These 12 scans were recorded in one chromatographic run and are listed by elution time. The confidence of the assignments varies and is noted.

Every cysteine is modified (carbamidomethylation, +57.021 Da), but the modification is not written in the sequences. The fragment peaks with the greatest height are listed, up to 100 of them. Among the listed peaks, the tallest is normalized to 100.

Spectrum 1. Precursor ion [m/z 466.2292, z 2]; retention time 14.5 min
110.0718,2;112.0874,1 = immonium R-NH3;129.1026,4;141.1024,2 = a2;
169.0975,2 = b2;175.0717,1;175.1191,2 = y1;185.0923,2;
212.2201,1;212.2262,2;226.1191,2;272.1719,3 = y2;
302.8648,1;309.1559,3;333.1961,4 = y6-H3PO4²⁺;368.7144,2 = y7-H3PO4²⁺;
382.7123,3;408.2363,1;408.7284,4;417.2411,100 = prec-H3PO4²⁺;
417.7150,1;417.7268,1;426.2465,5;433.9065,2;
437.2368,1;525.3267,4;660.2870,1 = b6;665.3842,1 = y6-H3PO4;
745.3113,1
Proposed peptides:
1) PAPS[Phospho]ARPR, probability 50%
2) PAAS[Phospho]PRPR, probability 10%
The evidence is split between these peptides.
Precursor neutral mass: 930.444 Da

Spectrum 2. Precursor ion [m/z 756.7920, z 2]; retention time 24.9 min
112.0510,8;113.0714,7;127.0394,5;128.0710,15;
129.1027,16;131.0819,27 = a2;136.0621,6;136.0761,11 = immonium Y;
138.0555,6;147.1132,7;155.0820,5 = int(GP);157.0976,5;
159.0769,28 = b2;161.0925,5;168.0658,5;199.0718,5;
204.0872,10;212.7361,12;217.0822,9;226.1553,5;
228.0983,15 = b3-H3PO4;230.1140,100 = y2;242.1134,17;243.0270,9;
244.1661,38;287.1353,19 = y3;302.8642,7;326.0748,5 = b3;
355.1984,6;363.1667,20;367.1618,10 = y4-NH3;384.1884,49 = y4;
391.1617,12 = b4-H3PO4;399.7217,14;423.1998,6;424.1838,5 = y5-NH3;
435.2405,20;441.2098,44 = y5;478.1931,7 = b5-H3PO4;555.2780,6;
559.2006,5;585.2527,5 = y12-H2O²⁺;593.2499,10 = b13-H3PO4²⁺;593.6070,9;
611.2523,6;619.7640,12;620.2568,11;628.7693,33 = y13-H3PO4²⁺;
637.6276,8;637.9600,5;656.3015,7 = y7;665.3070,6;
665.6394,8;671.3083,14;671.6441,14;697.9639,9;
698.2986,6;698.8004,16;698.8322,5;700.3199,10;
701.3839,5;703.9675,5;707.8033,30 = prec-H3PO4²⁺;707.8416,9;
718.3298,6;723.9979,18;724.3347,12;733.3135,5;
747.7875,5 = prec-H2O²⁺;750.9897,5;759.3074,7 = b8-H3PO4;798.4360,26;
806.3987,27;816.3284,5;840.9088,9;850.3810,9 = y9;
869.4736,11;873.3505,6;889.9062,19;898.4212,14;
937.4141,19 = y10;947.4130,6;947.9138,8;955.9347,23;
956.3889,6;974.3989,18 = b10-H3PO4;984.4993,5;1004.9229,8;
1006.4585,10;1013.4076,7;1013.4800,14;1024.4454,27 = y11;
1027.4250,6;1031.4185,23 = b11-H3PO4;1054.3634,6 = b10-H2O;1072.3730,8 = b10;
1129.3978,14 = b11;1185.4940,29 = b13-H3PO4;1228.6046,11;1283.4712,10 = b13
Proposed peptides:
1) SAS[Phospho]YSSGHSQGPGPN, probability 98%
Chemical formula: C58H86N19O27P; Share of listed intensity explained: 46%; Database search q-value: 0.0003; Precursor neutral mass: 1511.569 Da; Stretches of unproven order: S1-A2, G7-H8, S9-Q10, P14-N15

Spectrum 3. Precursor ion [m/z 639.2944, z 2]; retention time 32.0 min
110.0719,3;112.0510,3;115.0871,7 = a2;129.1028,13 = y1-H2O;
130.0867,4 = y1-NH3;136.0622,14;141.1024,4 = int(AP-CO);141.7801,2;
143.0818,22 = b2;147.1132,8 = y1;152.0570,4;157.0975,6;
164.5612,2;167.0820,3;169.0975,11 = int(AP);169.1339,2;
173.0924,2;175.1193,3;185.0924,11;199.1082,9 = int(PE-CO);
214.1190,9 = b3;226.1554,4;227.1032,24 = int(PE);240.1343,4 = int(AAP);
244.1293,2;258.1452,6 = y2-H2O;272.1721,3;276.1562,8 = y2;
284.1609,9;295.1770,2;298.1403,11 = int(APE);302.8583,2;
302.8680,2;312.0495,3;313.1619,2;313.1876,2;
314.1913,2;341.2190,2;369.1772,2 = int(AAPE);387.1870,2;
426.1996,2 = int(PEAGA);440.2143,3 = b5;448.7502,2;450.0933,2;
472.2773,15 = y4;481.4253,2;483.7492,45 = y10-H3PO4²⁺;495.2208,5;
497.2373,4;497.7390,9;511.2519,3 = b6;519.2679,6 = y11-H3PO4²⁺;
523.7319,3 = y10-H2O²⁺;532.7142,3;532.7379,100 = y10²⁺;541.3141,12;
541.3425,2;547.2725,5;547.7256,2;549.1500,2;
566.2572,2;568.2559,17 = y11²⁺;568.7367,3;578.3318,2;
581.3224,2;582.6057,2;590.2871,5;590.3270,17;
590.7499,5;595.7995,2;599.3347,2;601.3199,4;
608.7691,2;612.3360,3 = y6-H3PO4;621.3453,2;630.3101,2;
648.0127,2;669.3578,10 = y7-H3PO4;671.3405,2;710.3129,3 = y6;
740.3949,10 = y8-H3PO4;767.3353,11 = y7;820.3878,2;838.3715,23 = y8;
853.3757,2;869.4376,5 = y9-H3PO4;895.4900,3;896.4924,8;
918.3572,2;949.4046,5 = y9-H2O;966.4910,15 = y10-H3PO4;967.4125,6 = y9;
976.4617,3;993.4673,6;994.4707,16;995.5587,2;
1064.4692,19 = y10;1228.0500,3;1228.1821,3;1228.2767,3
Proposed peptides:
1) AAAPEAGAS[Phospho]PVEK, probability 99%
Chemical formula: C51H85N14O22P; Share of listed intensity explained: 65%; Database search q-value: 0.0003; Precursor neutral mass: 1276.574 Da; Stretches of unproven order: A8-S9, P10-V11

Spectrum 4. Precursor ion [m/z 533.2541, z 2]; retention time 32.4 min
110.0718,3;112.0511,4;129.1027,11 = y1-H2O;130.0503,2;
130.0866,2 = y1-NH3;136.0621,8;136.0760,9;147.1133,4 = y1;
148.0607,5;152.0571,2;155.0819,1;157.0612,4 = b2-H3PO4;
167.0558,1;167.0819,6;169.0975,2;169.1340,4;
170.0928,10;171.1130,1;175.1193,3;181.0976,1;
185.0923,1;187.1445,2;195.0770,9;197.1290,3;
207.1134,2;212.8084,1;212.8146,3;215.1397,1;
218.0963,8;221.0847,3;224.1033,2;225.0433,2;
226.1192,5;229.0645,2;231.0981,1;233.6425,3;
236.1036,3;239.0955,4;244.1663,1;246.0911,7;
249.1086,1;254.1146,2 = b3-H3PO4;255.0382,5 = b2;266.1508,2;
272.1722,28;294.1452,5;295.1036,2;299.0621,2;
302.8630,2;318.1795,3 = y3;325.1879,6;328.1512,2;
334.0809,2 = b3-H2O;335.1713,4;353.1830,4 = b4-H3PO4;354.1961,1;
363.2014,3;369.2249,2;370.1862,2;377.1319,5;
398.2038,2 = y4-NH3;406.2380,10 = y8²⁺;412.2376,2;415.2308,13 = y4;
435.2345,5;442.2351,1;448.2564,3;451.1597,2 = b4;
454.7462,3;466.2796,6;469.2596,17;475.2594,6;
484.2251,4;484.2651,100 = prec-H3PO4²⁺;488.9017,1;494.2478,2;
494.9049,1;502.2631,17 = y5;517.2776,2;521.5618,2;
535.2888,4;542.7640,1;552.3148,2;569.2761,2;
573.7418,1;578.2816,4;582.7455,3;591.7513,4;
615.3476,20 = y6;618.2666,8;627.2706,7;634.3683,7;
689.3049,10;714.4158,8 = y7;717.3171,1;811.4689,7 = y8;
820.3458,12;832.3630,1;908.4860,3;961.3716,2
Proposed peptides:
1) SS[Phospho]PVLSPGNK, probability 70%
2) S[Phospho]SPVLSPGNK, probability 25%
Same sequence; the site is what is uncertain.
Precursor neutral mass: 1064.494 Da

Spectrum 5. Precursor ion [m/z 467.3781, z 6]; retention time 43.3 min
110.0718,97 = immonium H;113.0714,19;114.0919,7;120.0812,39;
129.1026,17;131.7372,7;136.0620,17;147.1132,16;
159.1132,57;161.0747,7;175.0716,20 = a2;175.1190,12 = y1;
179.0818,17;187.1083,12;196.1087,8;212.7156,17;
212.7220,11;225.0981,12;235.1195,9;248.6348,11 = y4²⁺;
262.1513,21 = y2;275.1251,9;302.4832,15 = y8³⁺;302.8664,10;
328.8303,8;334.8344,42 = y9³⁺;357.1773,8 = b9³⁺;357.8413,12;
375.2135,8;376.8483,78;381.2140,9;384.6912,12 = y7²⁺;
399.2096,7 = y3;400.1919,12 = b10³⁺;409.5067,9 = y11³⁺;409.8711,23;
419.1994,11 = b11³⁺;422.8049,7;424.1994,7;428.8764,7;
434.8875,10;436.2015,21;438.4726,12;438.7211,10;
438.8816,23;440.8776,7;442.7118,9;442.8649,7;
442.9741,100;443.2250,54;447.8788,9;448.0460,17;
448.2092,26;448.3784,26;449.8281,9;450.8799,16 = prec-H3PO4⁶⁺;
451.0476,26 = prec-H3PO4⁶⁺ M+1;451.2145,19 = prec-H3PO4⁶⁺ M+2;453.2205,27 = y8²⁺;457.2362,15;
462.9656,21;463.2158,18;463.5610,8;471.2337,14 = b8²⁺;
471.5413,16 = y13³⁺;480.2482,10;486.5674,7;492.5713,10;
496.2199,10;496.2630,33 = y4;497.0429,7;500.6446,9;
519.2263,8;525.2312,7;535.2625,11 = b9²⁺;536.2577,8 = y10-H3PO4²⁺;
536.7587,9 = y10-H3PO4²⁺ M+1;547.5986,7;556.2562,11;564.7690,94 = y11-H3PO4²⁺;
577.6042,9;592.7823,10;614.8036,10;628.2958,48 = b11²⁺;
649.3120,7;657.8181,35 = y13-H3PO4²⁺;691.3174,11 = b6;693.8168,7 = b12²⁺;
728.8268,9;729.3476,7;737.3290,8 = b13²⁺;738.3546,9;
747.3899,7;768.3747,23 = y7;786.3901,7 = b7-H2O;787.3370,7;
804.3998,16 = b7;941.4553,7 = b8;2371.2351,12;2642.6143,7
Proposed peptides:
1) DSHHTLLHQEGMSVGS[Phospho]PHGSQPHSR picked at isotope +1, probability 99%
Chemical formula: C112H173N40O41PS; Share of listed intensity explained: 41%; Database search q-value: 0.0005; Precursor neutral mass: 2798.225 Da (M+1 peak); Stretches of unproven order: D1-L6, G15-S16, G19-Q21

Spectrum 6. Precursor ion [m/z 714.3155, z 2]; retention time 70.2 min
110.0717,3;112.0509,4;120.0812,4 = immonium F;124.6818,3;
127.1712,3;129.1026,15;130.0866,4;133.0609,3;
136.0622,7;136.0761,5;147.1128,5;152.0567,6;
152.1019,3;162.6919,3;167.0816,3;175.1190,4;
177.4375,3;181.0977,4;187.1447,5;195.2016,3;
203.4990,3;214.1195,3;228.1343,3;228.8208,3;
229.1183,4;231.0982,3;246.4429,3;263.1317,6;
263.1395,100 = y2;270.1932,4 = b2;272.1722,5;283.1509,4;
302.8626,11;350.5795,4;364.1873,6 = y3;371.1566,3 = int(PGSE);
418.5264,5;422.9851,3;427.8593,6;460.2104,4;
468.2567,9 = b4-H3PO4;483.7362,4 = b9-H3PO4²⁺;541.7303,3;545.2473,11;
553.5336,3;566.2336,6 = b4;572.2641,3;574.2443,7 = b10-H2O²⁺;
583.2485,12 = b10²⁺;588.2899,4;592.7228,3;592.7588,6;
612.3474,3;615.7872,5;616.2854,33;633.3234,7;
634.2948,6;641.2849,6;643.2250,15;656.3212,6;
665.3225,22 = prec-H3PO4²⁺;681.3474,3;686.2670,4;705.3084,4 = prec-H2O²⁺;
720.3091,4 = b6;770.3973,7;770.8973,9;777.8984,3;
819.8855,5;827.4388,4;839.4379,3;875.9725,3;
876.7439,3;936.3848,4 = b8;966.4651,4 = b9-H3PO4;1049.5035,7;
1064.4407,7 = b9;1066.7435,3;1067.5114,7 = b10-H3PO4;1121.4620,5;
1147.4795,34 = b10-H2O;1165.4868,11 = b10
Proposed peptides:
1) LRES[Phospho]PGSEQTPF, probability 99%
Chemical formula: C58H91N16O24P; Share of listed intensity explained: 43%; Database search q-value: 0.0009; Precursor neutral mass: 1426.616 Da; Stretches of unproven order: L1-R2, E3-S4, P5-G6, S7-E8, P11-F12

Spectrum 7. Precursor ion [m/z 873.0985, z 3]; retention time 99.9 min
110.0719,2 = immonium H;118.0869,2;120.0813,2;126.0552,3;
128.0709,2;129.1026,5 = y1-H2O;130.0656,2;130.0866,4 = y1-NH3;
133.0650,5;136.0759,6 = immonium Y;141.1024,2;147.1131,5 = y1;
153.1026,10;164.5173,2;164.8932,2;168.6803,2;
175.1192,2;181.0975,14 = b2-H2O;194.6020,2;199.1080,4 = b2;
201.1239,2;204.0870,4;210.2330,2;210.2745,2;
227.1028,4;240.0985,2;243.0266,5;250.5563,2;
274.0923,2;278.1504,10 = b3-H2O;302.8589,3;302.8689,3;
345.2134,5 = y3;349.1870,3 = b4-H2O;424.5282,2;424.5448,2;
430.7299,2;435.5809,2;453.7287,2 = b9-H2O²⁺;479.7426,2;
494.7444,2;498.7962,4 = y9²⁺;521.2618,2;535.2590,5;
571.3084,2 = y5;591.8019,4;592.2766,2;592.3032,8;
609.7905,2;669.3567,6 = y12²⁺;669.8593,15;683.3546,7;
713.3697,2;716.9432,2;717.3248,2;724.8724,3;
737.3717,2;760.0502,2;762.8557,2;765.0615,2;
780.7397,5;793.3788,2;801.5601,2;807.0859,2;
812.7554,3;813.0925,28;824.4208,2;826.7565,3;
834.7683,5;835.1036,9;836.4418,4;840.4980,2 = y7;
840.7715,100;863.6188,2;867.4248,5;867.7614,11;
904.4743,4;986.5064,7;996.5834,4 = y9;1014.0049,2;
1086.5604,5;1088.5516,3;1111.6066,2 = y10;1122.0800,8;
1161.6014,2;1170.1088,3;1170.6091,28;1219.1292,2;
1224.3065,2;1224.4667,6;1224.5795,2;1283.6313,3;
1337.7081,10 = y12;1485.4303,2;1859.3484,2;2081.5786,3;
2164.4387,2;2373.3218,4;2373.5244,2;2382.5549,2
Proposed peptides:
1) TPPASLYHGY[Phospho]LPEN[Deamidated]GVLRPEPTK, probability 85%
Chemical formula: C116H178N29O38P; Share of listed intensity explained: 18%; Precursor neutral mass: 2616.274 Da; Stretches of unproven order: T1-P2, P3-L11, P12-E13, G15-V16, L17-R18, P19-E20, P21-T22

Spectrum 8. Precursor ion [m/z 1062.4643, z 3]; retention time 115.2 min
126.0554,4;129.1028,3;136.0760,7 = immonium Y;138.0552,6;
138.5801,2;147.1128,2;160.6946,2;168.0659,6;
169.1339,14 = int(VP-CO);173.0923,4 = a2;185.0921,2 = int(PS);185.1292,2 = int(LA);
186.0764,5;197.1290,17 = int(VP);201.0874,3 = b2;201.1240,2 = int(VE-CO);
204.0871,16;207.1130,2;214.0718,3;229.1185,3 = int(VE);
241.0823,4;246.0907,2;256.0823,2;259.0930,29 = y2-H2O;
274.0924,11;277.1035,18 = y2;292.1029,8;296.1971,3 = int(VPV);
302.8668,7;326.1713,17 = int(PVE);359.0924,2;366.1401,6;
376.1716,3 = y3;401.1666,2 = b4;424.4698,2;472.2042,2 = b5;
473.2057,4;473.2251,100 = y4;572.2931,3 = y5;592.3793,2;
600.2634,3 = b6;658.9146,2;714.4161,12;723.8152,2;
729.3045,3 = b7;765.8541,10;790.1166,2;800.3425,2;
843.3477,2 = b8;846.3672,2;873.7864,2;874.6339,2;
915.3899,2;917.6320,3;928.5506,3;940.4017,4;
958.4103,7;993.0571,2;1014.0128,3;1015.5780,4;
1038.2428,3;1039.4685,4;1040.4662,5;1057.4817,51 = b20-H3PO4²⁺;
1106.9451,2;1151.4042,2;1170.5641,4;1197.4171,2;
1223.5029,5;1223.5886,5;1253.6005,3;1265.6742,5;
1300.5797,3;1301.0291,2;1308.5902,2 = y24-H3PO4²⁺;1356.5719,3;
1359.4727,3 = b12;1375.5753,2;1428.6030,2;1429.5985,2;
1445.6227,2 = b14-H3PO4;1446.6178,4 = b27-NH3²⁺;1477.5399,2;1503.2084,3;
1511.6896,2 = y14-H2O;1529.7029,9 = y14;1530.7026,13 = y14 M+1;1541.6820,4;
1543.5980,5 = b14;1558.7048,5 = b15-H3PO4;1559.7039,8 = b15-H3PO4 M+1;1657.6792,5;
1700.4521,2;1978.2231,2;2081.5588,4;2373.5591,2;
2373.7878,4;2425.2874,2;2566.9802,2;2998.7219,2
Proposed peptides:
1) AEEAAQENAS[Phospho]DYLAIPSENKEN[Deamidated]SAVPVEE, probability 50%
2) AEEAAQENAS[Phospho]DYLAIPSEN[Deamidated]KENSAVPVEE, probability 40%
Precursor neutral mass: 3184.371 Da

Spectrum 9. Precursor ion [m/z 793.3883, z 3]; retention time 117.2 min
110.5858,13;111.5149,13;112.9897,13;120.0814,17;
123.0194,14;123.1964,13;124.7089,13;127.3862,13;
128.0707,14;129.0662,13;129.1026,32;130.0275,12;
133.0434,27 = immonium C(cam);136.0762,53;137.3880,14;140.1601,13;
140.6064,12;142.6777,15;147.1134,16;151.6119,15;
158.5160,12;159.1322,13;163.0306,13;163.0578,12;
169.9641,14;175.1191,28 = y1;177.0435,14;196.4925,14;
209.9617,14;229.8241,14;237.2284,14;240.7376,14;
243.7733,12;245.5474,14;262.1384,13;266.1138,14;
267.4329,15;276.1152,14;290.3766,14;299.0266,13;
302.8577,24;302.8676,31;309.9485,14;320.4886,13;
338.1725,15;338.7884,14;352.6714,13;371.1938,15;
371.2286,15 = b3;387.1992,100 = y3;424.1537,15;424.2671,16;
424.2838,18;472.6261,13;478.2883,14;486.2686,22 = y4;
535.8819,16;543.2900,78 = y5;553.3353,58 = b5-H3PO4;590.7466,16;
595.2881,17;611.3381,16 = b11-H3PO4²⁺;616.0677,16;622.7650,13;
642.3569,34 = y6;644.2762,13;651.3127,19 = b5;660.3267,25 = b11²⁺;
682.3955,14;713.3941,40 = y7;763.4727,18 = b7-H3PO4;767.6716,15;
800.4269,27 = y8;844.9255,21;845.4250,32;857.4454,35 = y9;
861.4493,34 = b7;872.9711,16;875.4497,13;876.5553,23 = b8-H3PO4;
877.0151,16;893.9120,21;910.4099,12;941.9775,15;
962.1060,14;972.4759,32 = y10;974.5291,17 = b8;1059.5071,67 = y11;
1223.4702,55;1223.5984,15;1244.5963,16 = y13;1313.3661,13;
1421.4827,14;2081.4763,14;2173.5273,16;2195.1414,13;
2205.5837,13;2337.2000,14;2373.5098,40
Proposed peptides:
1) KEIS[Phospho]LPILCNASN[Deamidated]GSAVGVPDR, probability 90%
Chemical formula: C97H165N28O37PS; Share of listed intensity explained: 36%; Precursor neutral mass: 2377.143 Da; Stretches of unproven order: K1-I3, S4-L5, P6-I7, N10-A11, P20-D21

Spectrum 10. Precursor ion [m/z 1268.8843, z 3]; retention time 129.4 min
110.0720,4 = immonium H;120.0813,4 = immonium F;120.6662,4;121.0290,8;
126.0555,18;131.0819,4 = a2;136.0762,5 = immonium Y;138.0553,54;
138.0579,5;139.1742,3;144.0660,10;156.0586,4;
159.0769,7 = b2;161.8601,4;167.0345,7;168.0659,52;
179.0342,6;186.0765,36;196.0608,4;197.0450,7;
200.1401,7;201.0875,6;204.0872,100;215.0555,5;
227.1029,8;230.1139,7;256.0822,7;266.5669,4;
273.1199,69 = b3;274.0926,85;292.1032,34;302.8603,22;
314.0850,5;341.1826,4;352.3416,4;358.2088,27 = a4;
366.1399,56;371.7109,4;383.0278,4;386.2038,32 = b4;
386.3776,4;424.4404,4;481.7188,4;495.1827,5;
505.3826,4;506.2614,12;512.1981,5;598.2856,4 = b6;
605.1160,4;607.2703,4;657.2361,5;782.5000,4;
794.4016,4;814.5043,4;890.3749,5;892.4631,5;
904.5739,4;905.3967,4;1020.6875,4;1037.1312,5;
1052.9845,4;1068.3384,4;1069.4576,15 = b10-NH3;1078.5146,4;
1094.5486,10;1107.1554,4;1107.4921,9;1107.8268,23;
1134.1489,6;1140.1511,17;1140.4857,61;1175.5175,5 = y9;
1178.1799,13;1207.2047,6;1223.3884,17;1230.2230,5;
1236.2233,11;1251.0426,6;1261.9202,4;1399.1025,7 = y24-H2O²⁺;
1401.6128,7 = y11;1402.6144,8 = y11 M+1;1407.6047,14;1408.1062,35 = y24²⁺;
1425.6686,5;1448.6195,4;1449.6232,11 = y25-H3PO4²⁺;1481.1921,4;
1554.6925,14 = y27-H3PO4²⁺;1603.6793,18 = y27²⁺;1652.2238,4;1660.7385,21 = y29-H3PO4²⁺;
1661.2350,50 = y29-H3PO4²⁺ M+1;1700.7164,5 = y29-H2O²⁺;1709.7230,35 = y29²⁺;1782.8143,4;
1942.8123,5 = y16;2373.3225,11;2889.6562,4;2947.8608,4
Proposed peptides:
1) SANIPDPLT[Phospho]PSESTQ[Deamidated]ELHASDMPEYSVTNEFCR picked at isotope +1, probability 45%
2) SANIPDPLT[Phospho]PSESTQELHASDMPEYSVTNEFCR picked at isotope +2, probability 10%
The 1 Da shift has two readings: isotope or deamidation.
Precursor neutral mass: 3803.631 Da (M+1 peak)

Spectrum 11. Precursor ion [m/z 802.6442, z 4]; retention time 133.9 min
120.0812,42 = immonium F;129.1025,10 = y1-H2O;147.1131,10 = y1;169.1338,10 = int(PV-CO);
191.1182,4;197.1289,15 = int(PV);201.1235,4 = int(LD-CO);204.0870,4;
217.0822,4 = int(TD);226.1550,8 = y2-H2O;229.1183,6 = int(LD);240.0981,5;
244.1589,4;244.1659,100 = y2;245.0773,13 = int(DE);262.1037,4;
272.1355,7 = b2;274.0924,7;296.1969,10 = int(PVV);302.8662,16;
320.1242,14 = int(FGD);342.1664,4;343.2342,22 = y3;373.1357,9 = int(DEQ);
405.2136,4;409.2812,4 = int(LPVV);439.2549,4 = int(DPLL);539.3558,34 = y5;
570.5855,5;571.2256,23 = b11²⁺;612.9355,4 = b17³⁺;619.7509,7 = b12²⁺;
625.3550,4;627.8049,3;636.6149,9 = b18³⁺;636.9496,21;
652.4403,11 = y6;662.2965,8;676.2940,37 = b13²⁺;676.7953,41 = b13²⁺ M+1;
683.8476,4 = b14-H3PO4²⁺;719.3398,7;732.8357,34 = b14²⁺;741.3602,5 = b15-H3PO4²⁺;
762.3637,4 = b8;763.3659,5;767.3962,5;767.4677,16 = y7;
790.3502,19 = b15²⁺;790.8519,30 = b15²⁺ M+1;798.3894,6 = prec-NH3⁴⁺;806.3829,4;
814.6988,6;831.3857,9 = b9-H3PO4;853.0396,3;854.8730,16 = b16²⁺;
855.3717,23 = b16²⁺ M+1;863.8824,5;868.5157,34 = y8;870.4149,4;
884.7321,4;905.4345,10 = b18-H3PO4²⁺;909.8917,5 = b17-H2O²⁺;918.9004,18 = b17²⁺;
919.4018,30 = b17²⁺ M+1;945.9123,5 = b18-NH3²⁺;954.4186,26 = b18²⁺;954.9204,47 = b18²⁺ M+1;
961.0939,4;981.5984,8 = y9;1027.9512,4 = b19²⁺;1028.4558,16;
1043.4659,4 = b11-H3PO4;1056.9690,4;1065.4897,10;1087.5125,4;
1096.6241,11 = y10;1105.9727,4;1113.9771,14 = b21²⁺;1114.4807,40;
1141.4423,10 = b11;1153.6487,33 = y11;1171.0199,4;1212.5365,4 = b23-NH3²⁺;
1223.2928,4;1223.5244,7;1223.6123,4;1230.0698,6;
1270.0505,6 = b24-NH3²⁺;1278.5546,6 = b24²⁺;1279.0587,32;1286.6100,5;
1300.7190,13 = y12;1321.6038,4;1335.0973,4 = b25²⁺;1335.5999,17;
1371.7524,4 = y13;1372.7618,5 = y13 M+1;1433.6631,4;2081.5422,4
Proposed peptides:
1) RN[Deamidated]GAAGPHS[Phospho]PDPLLDEQAFGDLTDLPVVPK, probability 90%
Chemical formula: C138H216N37O49P; Share of listed intensity explained: 75%; Precursor neutral mass: 3206.548 Da; Stretches of unproven order: R1-N2, G3-H8, S9-D11, P26-V27

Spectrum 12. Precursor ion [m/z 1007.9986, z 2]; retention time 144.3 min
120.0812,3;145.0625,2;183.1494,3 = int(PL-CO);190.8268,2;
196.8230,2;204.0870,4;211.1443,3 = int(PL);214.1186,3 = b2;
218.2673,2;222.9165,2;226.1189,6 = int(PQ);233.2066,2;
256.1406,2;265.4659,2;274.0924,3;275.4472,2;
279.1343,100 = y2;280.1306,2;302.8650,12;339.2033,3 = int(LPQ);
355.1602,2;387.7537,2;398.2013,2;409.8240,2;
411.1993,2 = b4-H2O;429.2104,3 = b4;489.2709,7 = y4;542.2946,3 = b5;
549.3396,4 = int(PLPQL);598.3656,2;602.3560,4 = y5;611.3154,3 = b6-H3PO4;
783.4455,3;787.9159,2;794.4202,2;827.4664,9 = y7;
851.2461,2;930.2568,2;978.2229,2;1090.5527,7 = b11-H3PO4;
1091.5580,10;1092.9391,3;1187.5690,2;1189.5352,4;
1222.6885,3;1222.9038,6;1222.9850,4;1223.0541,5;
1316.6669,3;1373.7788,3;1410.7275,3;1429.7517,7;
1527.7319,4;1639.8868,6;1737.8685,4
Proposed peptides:
1) NVSQLS[Phospho]PDGPLPQLPLPY, probability 90%
Chemical formula: C89H140N21O30P; Share of listed intensity explained: 55%; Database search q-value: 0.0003; Precursor neutral mass: 2013.983 Da; Stretches of unproven order: N1-V2, S3-Q4, S6-L11, P12-Q13, P15-L16, P17-Y18

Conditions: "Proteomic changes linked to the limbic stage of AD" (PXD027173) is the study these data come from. The sample is from Homo sapiens. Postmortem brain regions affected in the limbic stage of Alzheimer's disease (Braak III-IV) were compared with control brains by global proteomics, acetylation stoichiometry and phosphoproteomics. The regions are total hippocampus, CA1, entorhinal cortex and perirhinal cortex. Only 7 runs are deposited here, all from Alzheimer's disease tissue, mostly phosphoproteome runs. The sample: material: brain tissue, entorhinal cortex; clinical group: Alzheimer's disease (Braak stage III-IV); extract: Fe(III)-IMAC phosphopeptide enrichment. Digestion of the proteins employed trypsin. Instrument: Q Exactive HF; fragmentation: HCD.